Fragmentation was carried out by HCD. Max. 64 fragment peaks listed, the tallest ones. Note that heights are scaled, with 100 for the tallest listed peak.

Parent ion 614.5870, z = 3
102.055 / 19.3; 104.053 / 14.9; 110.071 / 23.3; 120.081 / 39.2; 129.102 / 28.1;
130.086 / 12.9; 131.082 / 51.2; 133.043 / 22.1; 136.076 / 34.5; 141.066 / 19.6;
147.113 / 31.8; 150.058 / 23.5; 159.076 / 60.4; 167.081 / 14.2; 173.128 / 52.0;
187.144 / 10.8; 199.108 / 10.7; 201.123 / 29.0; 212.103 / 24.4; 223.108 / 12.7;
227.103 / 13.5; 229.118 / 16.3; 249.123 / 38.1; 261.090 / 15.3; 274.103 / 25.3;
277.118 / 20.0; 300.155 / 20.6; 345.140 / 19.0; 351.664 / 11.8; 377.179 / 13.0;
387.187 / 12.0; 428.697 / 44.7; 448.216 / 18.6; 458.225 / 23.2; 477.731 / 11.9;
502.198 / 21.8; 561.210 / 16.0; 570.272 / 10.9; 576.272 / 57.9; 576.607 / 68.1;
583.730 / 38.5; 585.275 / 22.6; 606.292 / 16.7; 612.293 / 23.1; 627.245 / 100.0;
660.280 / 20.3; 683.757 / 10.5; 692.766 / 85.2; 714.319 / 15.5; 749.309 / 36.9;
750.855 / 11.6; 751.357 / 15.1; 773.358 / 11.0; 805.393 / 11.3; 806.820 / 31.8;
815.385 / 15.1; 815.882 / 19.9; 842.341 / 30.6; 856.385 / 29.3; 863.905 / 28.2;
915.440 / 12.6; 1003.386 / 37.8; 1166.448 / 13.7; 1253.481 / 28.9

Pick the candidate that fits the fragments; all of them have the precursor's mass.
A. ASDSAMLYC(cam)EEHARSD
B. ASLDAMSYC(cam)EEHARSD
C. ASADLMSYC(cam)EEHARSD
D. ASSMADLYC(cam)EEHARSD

Chosen: C (ASADLMSYC(cam)EEHARSD). b and y ion matches: 11 for A, 15 for B, 17 for C and 10 for D.

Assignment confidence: confident
Ion assignments: 102.055 (E immonium), 104.053 (M immonium), 110.071 (H immonium), 131.082 (a2), 133.043 (C(cam) immonium), 136.076 (Y immonium), 141.066 (b2-H2O), 159.076 (b2), 201.123 (internal DL-CO), 212.103 (b3-H2O), 229.118 (internal DL), 274.103 (internal SAD), 300.155 (internal ADL), 345.140 (b4), 377.179 (y3), 387.187 (internal SADL), 448.216 (y4), 458.225 (b5), 502.198 (y8²⁺), 583.730 (y9²⁺), 585.275 (y5), 627.245 (y10²⁺), 683.757 (y11-H2O²⁺), 692.766 (y11²⁺), 714.319 (y6), 749.309 (y12²⁺), 806.820 (y13²⁺), 842.341 (y14²⁺), 1003.386 (y8), 1166.448 (y9), 1253.481 (y10)